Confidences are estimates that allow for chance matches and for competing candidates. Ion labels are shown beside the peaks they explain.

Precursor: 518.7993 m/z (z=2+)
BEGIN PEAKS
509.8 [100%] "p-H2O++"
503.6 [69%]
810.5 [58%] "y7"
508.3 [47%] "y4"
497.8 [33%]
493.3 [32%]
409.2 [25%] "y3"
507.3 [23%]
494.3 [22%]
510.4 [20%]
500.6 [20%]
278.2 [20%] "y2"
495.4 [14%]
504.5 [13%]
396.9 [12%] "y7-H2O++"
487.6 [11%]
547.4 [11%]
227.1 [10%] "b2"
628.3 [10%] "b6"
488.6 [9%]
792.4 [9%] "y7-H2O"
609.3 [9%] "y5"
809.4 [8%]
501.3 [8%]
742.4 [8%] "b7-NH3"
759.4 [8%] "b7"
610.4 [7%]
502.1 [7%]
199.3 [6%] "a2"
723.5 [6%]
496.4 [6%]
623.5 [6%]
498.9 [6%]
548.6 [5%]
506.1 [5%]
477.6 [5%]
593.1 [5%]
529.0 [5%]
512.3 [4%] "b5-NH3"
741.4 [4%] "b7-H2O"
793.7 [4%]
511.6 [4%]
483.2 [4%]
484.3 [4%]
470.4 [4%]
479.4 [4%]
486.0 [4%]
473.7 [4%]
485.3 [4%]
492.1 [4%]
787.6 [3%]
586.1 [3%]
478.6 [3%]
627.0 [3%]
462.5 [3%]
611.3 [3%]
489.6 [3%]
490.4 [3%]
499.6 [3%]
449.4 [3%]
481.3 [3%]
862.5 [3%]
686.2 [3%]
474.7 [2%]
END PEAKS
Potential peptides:
1) LLSNTVMPR(+6) (very high, 99%)
Formula: C38[13C]6H79N13O13S; Mass error: -0.2 ppm; Matched intensity: 43%; Bond coverage: 5 of 8; Observed mass: 1035.584 Da

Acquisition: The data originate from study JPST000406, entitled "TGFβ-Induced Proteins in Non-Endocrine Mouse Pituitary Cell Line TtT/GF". Derived from Mus musculus. Recorded for this sample: strain: TtT/GF; material: cultured cells; silac mix: vehicle (light) and SB431542 TGFβ receptor I inhibitor (heavy); fraction: fraction 13. Digest: trypsin. The measurements were made on LTQ Orbitrap. The fragment scans are low resolution (about ±0.5 m/z).